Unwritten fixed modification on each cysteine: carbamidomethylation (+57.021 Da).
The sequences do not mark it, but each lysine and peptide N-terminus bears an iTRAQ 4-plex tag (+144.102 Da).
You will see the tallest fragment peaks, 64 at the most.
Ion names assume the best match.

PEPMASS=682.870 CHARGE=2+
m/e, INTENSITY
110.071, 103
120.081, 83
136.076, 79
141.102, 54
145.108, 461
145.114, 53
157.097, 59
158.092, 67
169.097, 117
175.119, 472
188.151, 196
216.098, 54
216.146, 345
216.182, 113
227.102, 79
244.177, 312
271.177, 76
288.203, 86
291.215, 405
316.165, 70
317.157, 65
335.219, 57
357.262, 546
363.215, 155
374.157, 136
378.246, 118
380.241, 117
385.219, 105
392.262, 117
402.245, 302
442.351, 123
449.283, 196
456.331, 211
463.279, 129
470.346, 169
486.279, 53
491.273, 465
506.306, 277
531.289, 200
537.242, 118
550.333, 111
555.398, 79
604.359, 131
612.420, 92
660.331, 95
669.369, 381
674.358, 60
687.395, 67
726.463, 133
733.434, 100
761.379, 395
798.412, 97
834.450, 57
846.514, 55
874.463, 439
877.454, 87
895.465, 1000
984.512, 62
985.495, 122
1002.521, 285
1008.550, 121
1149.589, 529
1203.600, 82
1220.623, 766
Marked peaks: {"175.119": "y1", "288.203": "y2", "402.245": "y3", "531.289": "y4", "660.331": "y5", "761.379": "y6", "874.463": "y7", "1002.521": "y8", "1149.589": "y9", "216.146": "b1", "363.215": "b2", "491.273": "b3", "604.359": "b4", "834.450": "b6", "158.092": "y1-NH3", "271.177": "y2-NH3", "385.219": "y3-NH3", "984.512": "y8-H2O", "985.495": "y8-NH3", "687.395": "b5-H2O", "188.151": "a1", "335.219": "a2", "463.279": "a3", "674.358": "prec-NH3²⁺", "120.081": "imm(F)", "145.108": "tag ion"}
Assignment: AFQLTEENIR
Estimated probability: 99%
Other candidates: none
Theoretical neutral mass: 1363.7218 Da
Explained intensity: 44%
Bonds covered: 9 of 9
Organism: Mus musculus
Precursor neutral mass: 1363.725 Da
Order not fixed by the main ion series: none

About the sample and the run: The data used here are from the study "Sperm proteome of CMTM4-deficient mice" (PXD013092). The analysed material came from Mus musculus. Experimental condition: material: sperm; itraq mix: Cmtm4 knockout and wild type. Proteolytic enzyme: trypsin. The mass spectrometer was Q Exactive.